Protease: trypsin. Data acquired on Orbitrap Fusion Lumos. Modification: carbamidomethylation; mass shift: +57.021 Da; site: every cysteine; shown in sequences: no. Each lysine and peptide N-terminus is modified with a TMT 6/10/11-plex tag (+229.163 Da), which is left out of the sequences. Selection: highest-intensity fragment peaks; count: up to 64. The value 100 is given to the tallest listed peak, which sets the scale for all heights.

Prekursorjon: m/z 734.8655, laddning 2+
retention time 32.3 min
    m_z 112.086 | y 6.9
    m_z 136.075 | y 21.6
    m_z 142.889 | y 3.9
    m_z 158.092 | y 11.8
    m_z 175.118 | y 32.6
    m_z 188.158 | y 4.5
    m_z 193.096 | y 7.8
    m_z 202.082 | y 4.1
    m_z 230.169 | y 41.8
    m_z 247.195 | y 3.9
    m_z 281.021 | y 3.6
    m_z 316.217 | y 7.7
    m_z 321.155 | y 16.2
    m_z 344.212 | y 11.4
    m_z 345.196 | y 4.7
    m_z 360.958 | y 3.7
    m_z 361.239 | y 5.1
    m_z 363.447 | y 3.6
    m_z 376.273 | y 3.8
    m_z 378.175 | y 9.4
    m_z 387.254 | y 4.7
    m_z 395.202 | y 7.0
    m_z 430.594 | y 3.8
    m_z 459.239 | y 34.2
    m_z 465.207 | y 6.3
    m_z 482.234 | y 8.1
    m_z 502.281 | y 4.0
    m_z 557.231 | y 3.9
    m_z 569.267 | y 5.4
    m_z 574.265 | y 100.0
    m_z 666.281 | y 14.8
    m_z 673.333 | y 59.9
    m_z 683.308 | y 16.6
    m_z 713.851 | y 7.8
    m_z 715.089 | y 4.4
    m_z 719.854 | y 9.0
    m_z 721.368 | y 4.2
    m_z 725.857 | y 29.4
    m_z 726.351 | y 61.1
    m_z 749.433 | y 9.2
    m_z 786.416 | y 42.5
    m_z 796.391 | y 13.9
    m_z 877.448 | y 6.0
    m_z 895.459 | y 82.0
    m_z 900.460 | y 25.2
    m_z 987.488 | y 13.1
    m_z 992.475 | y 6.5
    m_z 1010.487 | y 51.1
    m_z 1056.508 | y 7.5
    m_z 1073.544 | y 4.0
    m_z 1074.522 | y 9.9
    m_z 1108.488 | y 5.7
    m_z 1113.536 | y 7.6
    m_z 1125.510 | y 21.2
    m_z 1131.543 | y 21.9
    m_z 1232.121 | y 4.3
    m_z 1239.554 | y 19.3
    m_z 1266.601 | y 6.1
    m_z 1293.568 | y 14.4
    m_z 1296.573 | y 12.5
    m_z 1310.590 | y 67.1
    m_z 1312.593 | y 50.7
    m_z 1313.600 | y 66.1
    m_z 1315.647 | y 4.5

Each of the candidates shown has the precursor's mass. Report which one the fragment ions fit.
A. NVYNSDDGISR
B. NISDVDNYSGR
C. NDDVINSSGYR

Selected: C, NDDVINSSGYR. b and y ions matched: 3 for A, 5 for B and 18 for C.

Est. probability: 99%
Matched peaks: 175.118 y(1); 395.202 y(3); 482.234 y(4); 569.267 y(5); 683.308 y(6); 796.391 y(7); 895.459 y(8); 1010.487 y(9); 1125.510 y(10); 344.212 b(1); 459.239 b(2); 574.265 b(3); 673.333 b(4); 786.416 b(5); 900.460 b(6); 987.488 b(7); 1074.522 b(8); 1131.543 b(9); 158.092 y(1)-NH3; 321.155 y(2)-NH3; 378.175 y(3)-NH3; 465.207 y(4)-NH3; 666.281 y(6)-NH3; 877.448 y(8)-H2O; 992.475 y(9)-H2O; 1108.488 y(10)-NH3; 1056.508 b(8)-H2O; 1113.536 b(9)-H2O; 316.217 a(1); 725.857 prec-H2O 2+; 726.351 prec-NH3 2+; 202.082 int NS; 112.086 imm(R-NH3); 136.075 imm(Y); 230.169 tag ion